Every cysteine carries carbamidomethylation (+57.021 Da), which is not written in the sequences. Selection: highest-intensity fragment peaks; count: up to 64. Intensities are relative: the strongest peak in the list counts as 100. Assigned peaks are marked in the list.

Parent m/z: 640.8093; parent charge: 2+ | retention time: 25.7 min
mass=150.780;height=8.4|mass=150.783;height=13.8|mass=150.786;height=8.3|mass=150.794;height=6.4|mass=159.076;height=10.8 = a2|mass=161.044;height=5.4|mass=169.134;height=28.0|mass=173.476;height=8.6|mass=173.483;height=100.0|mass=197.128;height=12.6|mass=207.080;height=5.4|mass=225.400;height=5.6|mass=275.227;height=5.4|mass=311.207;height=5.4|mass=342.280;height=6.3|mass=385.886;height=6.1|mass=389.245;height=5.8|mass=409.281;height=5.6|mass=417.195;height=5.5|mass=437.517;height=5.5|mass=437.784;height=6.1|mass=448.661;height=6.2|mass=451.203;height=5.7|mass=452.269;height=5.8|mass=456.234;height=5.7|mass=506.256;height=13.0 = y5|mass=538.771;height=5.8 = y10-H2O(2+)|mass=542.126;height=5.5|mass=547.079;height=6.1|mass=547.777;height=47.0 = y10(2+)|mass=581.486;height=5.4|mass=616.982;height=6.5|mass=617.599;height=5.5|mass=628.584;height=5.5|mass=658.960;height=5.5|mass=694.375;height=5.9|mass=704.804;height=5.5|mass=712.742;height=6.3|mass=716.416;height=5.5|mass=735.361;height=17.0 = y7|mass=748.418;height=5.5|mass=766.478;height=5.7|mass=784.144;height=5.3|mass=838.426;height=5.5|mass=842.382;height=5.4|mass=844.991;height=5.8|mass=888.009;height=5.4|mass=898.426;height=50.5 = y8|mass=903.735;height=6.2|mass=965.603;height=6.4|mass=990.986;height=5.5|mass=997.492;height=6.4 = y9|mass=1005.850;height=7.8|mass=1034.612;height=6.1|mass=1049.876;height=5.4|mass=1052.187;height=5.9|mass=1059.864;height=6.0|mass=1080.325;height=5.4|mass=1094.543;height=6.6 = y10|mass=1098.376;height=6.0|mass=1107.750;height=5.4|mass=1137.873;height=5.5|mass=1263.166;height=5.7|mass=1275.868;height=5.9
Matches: {"GEPVYTQTGSNK": 0.90}
Precursor error: -0.3 ppm
Matched intensity: 25%
Bond coverage: 5 of 11
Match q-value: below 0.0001
Order not fixed by the main ion series: G1-E2, T6-Q7, T8-K12

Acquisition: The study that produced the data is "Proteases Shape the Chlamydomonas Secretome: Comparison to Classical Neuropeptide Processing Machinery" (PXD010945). The biological source of the sample is Chlamydomonas reinhardtii. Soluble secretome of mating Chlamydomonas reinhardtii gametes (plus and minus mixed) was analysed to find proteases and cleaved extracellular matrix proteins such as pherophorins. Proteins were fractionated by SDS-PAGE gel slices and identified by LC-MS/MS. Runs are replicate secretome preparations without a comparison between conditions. The sample: material: soluble secretome of mating gametes; extract: SDS-PAGE gel slice, tryptic digest. Proteins were digested with trypsin. The measurements used Orbitrap Fusion as the mass spectrometer and HCD for fragmentation.